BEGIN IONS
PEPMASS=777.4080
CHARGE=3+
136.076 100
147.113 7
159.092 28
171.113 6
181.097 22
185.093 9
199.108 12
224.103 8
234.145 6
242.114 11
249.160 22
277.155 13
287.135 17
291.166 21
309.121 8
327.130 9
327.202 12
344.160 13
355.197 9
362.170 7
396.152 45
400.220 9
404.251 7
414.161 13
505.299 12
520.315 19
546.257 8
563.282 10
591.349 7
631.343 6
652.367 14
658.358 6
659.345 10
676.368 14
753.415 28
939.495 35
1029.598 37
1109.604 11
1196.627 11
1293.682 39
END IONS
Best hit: LYTANIPTYPSGLWTFTIGSK - high
Elemental formula: C111H164N24O31
Mass error: +1.2 ppm
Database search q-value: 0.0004
Source protein: Polyamine aminopropyltransferase (speE, P70998)
Position in protein: 216-236
Protein's organism: Bacillus subtilis
Order not shown by the fragments: L1-Y2, T3-N5, P7-Y9, G12-L13
Interpreted peaks: 147.113 y1 +K, 234.145 y2 +S, 291.166 y3 +G, 404.251 y4 +I, 505.299 y5 +T, 652.367 y6 +F, 753.415 y7 +T, 939.495 y8 +W, 1109.604 y10 +GL, 1196.627 y11 +S, 1293.682 y12 +P, 277.155 b2 +LY, 563.282 b5 +TAN, 676.368 b6 +I, 546.257 b5-NH3, 658.358 b6-H2O, 659.345 b6-NH3, 249.160 a2, 171.113 internal GL, 181.097 internal PT-H2O, 185.093 internal PS, 199.108 internal PT, 224.103 internal PSG-H2O, 242.114 internal PSG, 287.135 internal TAN, 344.160 internal PTY-H2O, 355.197 internal PSGL, 362.170 internal PTY, 400.220 internal TANI, 136.076 immonium Y, 159.092 immonium W

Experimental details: Organism of origin: Bacillus subtilis subsp. subtilis str. 168. Sample conditions: strain: 168. The proteins were cleaved with trypsin. The spectra were recorded on Q Exactive.